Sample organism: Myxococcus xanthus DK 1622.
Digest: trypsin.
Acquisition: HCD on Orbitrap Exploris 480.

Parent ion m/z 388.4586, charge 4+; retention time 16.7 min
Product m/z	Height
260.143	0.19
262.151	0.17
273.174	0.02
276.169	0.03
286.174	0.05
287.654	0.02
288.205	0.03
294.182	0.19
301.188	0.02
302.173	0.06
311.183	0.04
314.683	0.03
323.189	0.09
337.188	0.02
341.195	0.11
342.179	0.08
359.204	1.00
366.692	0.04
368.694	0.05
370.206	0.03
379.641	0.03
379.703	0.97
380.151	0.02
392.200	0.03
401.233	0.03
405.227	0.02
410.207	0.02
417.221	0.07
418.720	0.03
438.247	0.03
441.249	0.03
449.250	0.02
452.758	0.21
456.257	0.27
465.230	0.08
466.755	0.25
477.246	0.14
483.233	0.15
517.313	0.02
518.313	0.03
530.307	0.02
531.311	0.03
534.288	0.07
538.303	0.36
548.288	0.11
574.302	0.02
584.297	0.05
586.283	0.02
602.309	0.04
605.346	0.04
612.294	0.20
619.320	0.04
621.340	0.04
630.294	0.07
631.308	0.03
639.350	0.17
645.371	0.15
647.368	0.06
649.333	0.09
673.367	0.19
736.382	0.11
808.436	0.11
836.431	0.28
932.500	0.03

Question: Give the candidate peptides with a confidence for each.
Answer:
  MKPEIHPVYPPSR: 0.99

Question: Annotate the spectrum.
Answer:
260.143  b2
262.151  y2
341.195  y3-H2O
342.179  y3-NH3
359.204  y3
368.694  b6(2+)
417.221  b7(2+)
438.247  y4-H2O
456.257  y4
466.755  b8(2+)
477.246  internal-PEIH
548.288  b9(2+)
574.302  internal-PEIHP
619.320  y5
673.367  internal-PEIHPV
736.382  b6
932.500  b8

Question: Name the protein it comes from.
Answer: Large ribosomal subunit protein bL31 (rpmE, Q1D230), residues 1 to 13.

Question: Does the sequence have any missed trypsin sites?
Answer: None present.

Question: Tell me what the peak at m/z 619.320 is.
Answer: The peak at m/z 619.320 belongs to y5, i.e. the last 5 residues (YPPSR), charge 1+.